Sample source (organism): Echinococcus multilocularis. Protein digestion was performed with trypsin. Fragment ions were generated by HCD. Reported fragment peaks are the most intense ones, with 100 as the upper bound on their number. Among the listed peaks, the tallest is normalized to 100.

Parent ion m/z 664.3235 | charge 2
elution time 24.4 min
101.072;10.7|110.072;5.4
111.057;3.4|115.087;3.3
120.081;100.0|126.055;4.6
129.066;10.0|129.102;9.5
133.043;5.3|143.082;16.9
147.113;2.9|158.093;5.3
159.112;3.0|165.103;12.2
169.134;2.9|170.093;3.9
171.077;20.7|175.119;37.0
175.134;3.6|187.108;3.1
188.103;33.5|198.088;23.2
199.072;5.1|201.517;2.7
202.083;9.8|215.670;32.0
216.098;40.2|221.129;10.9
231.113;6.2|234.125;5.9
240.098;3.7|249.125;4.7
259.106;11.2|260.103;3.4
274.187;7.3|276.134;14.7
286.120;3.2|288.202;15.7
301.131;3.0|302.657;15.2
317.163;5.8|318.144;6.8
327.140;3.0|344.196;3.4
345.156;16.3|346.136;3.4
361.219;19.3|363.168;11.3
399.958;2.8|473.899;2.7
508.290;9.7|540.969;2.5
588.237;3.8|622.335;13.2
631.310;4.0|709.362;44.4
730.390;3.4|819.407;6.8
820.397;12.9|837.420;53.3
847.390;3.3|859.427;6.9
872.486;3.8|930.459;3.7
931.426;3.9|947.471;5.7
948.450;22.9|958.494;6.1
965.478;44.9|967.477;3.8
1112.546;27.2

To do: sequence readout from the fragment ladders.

The precursor has m/z 664.3235 and charge 2+, which gives a neutral mass of 1326.632 Da.

y ions: C-terminus first, starting mass water plus a proton (19.018):
y1 175.119: +156.101 = R
y2 274.187: +99.068 = V
y3 361.219: +87.032 = S
y4 508.290: +147.071 = F
y5 622.335: +114.045 = N
y6 709.362: +87.027 = S
y7 837.420: +128.058 = Q
y8 965.478: +128.058 = Q
y9 1112.546: +147.068 = F
Last y -> MH+ (whole peptide): 215.09 = a gap (could be N + T, or Q + S, in either order)

In the b series, reading runs from the N-terminus and begins at a proton (1.007):
b2 216.098: +215.091 = a gap (could be N + T, or Q + S, in either order)
b3 363.168: +147.070 = F

From these steps alone: <215.091>FQQSNFSVR.

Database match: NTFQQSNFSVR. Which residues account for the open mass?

NT weighs 215.091, for the gap of 215.091.
Peptide mass: 1326.632 Da (calculated).

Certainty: very high
Interpreted peaks: 175.119 (y1), 274.187 (y2), 361.219 (y3), 508.290 (y4), 622.335 (y5), 709.362 (y6), 837.420 (y7), 965.478 (y8), 1112.546 (y9), 216.098 (b2), 363.168 (b3), 158.093 (y1-NH3), 344.196 (y3-NH3), 819.407 (y7-H2O), 820.397 (y7-NH3), 947.471 (y8-H2O), 948.450 (y8-NH3), 198.088 (b2-H2O), 199.072 (b2-NH3), 345.156 (b3-H2O), 346.136 (b3-NH3), 188.103 (a2), 159.112 (int(SV-CO)), 187.108 (int(SV)), 202.083 (int(SN)), 221.129 (int(TF-CO)), 231.113 (int(TF-H2O)), 249.125 (int(TF)), 276.134 (int(FQ)), 101.072 (immonium Q), 120.081 (immonium F)